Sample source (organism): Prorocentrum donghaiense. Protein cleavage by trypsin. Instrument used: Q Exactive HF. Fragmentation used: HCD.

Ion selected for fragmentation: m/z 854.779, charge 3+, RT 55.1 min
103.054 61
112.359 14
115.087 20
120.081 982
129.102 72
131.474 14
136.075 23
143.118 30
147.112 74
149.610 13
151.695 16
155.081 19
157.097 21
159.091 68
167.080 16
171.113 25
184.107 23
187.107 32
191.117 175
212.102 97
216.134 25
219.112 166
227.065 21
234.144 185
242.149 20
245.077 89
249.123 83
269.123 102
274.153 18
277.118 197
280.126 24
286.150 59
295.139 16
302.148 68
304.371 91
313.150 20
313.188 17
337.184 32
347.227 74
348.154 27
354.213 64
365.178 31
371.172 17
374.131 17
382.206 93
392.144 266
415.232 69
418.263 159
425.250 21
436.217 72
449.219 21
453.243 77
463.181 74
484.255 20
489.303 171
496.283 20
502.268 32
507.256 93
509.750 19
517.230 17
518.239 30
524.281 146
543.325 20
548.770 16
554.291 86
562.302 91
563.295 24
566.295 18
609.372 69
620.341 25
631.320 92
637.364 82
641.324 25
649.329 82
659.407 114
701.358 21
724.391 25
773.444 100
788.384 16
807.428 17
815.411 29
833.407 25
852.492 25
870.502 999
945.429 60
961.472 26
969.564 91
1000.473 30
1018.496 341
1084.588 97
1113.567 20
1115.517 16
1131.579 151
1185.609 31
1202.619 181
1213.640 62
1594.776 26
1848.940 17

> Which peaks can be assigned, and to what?
120.08 -> F immonium | 129.10 -> y1-H2O | 143.12 -> internal GI-CO | 147.11 -> y1 | 155.08 -> internal PG | 171.11 -> internal GI | 184.11 -> internal PN-CO | 191.12 -> internal AF-CO | 212.10 -> internal PN | 216.13 -> y2-H2O | 219.11 -> internal AF | 227.07 -> internal ED-H2O | 234.14 -> y2 | 242.15 -> internal GIA | 245.08 -> internal ED | 249.12 -> internal FE-CO | 269.12 -> internal PNG | 274.15 -> a3 | 277.12 -> internal FE | 302.15 -> b3 | 313.19 -> internal PSK | 347.23 -> y3 | 348.15 -> internal M[Oxidation]LS | 374.13 -> internal FED-H2O | 382.21 -> internal PNGL | 392.14 -> internal FED | 418.26 -> y4 | 453.24 -> internal PNGLA | 463.18 -> internal AFED | 489.30 -> y5 | 509.75 -> b10²⁺ | 524.28 -> internal PNGLAA | 566.30 -> b11²⁺ | 659.41 -> y7 | 773.44 -> y8 | 788.38 -> b15-H2O²⁺ | 852.49 -> y9-H2O | 870.50 -> y9 | 961.47 -> b9 | 969.56 -> y10 | 1000.47 -> b10-H2O | 1018.50 -> b10 | 1084.59 -> y11 | 1113.57 -> b11-H2O | 1131.58 -> b11 | 1202.62 -> b12 | 1213.64 -> y12

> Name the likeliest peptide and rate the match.
FPGM[Oxidation]LSPSKGIAFEDVPNGLAALSK
Estimated confidence: 98%

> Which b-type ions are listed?
b3, b9, b10, b11 and b12.

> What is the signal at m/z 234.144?
The peak at m/z 234.144 belongs to y2, i.e. the last 2 residues (SK), charge 1+.

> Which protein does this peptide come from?
Uncharacterized protein (PCOR1329_LOCUS79069, A0ABN9XVI2, Prorocentrum cordatum), residues 16 to 40 (other genes whose proteins hold it: 3).

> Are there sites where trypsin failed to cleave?
The missed-cleavage count is 1, with no cut after K9.